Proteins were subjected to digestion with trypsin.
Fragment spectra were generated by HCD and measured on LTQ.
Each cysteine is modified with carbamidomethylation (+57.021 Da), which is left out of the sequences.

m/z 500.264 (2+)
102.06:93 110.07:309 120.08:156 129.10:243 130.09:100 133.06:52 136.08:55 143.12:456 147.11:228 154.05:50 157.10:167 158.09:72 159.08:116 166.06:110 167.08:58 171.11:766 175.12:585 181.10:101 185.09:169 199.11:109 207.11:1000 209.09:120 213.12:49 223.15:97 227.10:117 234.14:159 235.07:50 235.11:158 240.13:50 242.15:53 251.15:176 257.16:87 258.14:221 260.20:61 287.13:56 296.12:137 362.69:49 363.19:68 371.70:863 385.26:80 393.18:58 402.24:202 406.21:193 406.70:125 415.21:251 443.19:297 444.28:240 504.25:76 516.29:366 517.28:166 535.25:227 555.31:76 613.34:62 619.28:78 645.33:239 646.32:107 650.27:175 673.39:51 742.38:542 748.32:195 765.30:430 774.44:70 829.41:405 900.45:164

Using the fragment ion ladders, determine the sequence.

The precursor, m/z 500.264 with charge state 2+, has neutral mass 998.513 Da.

For the y series, read from the C-terminus and start from water plus a proton (19.018):
y1 175.12: +156.10 = R
y(n) 402.24: +227.12 = a gap (could be A + R, or L/I + N, or Q + V, in either order)
y(n) 516.29: +114.05 = N
y(n) 645.33: +129.04 = E
y(n) 742.38: +97.05 = P
y(n) 829.41: +87.03 = S
y(n) 900.45: +71.04 = A
From the end of the y ladder to the whole peptide (MH+): 99.07 = V

b-ion series, N-terminus onward, starting at 1.007 (a proton):
b2 171.11: +170.10 = a gap (could be A + V, or G + L/I, in either order)
b3 258.14: +87.03 = S

These singly charged ions give only part of the sequence: VASPEN<227.12>R.

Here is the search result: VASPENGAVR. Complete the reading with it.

227.12: GAV, 227.127 by calculation
Whole peptide: calculated 998.515 Da, measured 998.513.

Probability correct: 99%
Fragment matches: 102.06 [Imm-E], 143.12 [a2], 157.10 [int SP-CO], 158.09 [y1-NH3], 159.08 [int AS], 167.08 [int SP-H2O], 171.11 [b2], 175.12 [y1], 185.09 [int SP], 199.11 [int PE-CO], 209.09 [int PE-H2O], 227.10 [int PE], 240.13 [b3-H2O], 257.16 [y2-NH3], 258.14 [b3], 362.69 [y7-H2O 2+], 363.19 [y7-NH3 2+], 371.70 [y7 2+], 402.24 [y4], 406.21 [y8-H2O 2+], 415.21 [y8 2+], 516.29 [y5], 645.33 [y6], 742.38 [y7], 829.41 [y8], 900.45 [y9]